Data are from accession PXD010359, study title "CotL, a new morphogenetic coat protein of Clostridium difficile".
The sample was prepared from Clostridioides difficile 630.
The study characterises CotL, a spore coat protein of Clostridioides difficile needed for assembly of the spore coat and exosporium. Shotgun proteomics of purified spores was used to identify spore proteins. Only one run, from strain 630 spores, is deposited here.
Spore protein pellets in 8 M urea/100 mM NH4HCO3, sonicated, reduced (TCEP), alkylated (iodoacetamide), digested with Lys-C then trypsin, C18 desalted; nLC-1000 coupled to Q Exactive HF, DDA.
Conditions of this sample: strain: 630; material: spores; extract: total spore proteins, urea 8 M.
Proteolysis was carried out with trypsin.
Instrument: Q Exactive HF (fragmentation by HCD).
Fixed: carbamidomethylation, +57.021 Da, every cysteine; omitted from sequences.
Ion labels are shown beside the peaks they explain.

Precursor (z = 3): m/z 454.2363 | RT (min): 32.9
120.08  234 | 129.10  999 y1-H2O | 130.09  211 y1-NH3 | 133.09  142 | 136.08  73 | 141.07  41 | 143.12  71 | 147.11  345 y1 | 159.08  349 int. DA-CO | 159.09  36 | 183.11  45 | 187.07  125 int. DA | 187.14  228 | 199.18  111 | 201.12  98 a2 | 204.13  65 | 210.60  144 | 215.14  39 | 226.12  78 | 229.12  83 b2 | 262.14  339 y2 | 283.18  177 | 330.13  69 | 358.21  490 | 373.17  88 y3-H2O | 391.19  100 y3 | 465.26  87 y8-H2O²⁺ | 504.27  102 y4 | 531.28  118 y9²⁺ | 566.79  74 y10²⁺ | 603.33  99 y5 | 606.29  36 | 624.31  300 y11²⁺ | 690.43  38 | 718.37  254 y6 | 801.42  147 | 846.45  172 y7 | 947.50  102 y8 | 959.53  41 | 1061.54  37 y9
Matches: {"IDANTKDVLEDK": 0.99}
Molecular formula: C57H97N15O23 | Theoretical neutral mass: 1359.6882 Da | Precursor error: -0.8 ppm | Protein: Peptidase propeptide and ypeb domain protein (CD630_16220, Q186H8) | Taxon: Clostridioides difficile | Measured neutral mass: 1359.687 Da